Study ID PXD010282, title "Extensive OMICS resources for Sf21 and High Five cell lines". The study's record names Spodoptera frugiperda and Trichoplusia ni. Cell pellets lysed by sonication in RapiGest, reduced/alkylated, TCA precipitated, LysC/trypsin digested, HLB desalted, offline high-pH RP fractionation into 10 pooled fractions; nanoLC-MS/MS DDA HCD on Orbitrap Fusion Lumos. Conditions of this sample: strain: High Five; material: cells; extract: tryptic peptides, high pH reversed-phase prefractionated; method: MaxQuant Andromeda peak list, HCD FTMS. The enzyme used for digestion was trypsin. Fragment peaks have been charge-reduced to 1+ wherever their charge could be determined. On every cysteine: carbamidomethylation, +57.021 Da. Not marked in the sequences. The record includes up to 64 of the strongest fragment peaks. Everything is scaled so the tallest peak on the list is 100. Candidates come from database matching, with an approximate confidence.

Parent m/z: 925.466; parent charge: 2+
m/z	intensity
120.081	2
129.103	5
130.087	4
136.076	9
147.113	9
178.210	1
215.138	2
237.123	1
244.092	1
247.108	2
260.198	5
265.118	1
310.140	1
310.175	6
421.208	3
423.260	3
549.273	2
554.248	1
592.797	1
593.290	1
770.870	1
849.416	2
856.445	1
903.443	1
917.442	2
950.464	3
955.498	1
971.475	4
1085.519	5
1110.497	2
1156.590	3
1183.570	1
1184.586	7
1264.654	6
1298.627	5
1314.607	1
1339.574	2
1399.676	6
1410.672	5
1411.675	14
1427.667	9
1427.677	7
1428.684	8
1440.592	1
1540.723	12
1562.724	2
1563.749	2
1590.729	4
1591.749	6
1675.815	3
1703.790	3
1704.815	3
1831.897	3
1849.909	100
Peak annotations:
147.113,y1
136.076,imm Y
1428.684,b12 iso1
1184.586,b10
1427.677,b12
1399.676,a12
1085.519,b9
260.198,y2
1410.672,b12-NH3
1298.627,b11
129.103,y1-H2O
1590.729,b13
971.475,b8
130.087,y1-NH3
1156.590,a10
423.260,y3
1703.790,b14
1675.815,a14
215.138,a2
856.445,b7
592.797,b10++
Proposed peptide: LEQTIRDDNVNEYLK
ID confidence: 99%
Lower-ranked matches: none in contention
Modified residues: none | Monoisotopic mass: 1848.9218 Da | Bond coverage: 8 of 14 | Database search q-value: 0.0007